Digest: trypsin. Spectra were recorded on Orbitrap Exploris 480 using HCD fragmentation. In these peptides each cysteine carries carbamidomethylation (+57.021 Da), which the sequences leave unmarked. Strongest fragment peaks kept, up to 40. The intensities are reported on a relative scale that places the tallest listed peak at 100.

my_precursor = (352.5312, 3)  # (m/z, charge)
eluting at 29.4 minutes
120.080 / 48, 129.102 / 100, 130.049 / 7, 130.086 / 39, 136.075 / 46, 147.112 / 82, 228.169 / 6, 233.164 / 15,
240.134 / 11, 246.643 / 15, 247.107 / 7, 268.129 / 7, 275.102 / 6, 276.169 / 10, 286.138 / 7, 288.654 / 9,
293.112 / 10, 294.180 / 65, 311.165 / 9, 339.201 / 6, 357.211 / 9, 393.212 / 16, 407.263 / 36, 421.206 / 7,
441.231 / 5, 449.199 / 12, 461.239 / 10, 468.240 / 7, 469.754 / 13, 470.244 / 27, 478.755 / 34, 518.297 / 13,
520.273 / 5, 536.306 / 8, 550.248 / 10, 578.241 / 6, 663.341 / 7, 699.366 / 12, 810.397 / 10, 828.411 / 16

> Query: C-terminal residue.
K (lysine).

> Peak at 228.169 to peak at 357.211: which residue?
It works out to 129.042, which fits glutamate (E) (residue mass 129.043).

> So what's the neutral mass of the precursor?
In daltons, 1054.572, from (m/z − 1.00728) × 3.

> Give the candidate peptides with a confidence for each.
VKEYELFK
Estimated confidence: 99%

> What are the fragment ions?
120.080 imm. F, 129.102 y1-H2O, 130.086 y1-NH3, 136.075 imm. Y, 147.112 y1, 228.169 b2, 275.102 EY-H2O internal, 276.169 y2-H2O, 293.112 EY internal, 294.180 y2, 339.201 b3-H2O, 357.211 b3, 407.263 y3, 421.206 KEY internal, 469.754 y7-H2O²⁺, 470.244 y7-NH3²⁺, 478.755 y7²⁺, 518.297 y4-H2O, 520.273 b4, 536.306 y4, 550.248 KEYE internal, 699.366 y5, 810.397 y6-H2O, 828.411 y6

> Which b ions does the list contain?
b2, b3 and b4.